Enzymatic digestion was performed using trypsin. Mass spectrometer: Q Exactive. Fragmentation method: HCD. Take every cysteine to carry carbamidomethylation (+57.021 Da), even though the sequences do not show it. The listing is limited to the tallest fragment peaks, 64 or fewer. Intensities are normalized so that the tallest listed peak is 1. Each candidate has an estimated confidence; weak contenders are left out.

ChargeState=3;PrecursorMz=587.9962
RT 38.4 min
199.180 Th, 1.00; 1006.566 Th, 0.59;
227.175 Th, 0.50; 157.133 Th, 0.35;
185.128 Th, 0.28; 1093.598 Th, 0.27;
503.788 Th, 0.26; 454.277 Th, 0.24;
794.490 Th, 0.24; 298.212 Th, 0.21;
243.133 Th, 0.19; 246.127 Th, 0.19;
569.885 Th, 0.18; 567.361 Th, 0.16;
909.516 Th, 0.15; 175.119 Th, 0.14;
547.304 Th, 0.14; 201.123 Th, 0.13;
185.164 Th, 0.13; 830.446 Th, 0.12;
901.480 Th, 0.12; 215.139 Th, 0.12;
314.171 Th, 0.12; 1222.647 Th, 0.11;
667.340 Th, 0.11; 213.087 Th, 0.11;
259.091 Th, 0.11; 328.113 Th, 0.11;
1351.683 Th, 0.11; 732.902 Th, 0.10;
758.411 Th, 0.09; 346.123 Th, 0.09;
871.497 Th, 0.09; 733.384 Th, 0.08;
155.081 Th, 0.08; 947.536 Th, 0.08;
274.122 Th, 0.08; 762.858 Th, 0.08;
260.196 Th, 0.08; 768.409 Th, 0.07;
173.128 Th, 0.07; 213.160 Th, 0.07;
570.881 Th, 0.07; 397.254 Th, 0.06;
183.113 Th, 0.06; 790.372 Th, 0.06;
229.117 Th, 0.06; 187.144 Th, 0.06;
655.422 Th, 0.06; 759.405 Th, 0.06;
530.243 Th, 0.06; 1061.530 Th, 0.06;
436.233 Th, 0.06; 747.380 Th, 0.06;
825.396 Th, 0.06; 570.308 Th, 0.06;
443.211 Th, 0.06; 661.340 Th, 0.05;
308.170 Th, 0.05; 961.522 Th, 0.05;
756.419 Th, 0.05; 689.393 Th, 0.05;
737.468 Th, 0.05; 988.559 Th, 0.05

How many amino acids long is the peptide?
The peptide has 17 residues.

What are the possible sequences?
LIAIEESPDGGLIGHLK
Conf.: 99%

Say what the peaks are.
199.180 a2, 1006.566 y10, 227.175 b2, 157.133 IA-CO internal, 185.128 IA internal, 1093.598 y11, 503.788 y10 2+, 454.277 y4, 794.490 y8, 298.212 b3, 243.133 IE internal, 567.361 y5, 909.516 y9, 547.304 y11 2+, 215.139 IE-CO internal, 314.171 AIE internal, 1222.647 y12, 667.340 y13-H2O 2+, 213.087 PD internal, 259.091 EE internal, 328.113 EES-H2O internal, 1351.683 y13, 346.123 EES internal, 260.196 y2, 768.409 y15 2+, 397.254 y3, 759.405 y15-H2O 2+, 443.211 AIEE internal, 308.170 IGH internal, 756.419 b7, 737.468 y7, 988.559 y10-H2O

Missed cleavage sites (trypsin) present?
None present.

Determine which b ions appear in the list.
b2, b3 and b7.